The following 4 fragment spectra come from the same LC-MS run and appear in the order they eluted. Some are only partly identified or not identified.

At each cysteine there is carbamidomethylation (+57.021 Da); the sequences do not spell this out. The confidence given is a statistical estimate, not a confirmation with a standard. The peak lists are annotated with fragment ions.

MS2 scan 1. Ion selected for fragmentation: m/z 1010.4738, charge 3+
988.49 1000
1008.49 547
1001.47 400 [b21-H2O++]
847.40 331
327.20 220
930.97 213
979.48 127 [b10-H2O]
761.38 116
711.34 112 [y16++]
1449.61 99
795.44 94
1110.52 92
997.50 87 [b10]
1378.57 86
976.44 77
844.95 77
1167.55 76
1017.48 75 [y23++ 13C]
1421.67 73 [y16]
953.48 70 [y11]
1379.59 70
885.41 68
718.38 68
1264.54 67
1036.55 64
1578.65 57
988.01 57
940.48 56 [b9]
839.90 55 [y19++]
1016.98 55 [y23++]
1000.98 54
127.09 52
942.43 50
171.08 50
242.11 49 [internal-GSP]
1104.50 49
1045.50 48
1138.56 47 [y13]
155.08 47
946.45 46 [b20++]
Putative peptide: GHRGFSGLQGPP[Oxidation]GSP[Oxidation]GSPGEQGPSGASGPAGPR - 35%; alternatively something unlisted - 65%

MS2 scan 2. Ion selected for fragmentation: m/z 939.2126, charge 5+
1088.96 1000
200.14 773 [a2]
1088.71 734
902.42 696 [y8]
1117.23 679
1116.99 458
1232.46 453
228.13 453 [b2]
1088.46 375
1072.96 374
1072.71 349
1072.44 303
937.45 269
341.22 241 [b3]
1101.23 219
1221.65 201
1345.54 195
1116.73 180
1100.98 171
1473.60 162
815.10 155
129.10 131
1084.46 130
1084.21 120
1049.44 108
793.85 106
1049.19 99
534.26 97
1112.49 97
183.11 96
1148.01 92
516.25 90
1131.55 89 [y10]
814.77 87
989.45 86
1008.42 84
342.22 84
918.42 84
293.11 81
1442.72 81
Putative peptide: NLIGTYMCICGP[Oxidation]GYQRRPDGEGCIDENECQTKPGICENGR isolated at M+1 - 50%; alternatively something unlisted - 50%

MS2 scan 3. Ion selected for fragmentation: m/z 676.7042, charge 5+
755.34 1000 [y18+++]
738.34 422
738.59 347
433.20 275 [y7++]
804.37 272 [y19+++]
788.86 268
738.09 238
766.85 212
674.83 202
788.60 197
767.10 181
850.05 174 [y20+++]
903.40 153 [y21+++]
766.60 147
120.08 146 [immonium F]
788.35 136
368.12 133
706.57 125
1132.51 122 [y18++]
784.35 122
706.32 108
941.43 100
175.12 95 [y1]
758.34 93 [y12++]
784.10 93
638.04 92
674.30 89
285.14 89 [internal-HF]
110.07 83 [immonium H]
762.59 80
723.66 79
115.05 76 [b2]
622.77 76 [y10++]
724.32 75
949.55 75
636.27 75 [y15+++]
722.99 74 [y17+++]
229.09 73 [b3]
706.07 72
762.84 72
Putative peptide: GGNSNGALCHFPFLYNNRN[Deamidated]YTDCTSEGRR isolated at M+1 - 75%; alternatively GGNSNGALCHFPFLYNN[Deamidated]RNYTDCTSEGRR isolated at M+1 - 5%; alternatively something unlisted - 20%

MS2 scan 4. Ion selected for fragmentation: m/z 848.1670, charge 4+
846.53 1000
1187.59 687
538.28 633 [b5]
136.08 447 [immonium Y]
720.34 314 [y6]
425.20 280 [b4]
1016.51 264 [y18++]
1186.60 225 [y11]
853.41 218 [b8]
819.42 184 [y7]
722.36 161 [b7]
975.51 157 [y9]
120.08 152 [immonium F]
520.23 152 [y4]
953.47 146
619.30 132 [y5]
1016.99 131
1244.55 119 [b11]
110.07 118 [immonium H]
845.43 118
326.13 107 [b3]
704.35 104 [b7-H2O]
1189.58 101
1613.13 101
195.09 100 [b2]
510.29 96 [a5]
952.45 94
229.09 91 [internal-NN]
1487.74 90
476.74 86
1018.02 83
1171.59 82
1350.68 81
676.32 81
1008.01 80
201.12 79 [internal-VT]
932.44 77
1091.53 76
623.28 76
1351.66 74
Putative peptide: HGMVIPSMYNNLGLFIN[Deamidated]HYPNGVVTVNCAR isolated at M+1 - 30%; alternatively HGMVIPSMYNNLGLFIN[Deamidated]HYPN[Deamidated]GVVTVNCAR - 25%; alternatively HGMVIPSMYNN[Deamidated]LGLFINHYPN[Deamidated]GVVTVNCAR - 10%; alternatively HGMVIPSMYN[Deamidated]NLGLFINHYPN[Deamidated]GVVTVNCAR - 10%; alternatively something unlisted - 25%

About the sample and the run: Species sampled: Mus musculus. Fibroblast-derived ECM decellularized (Triton X-100, ammonium hydroxide), solubilized in 8 M urea/DTT, deglycosylated, Lys-C/trypsin digested; nanoLC C18 120-min gradient, Orbitrap Velos Pro, data-dependent top-10 HCD. Conditions of this sample: material: extracellular matrix deposited by neonatal dermal fibroblasts; genotype: Spag17 heterozygous; extract: decellularized matrix, urea solubilized, deglycosylated, Lys-C/trypsin digest. Proteins were proteolysed with trypsin. For these measurements the instrument was LTQ Orbitrap Velos.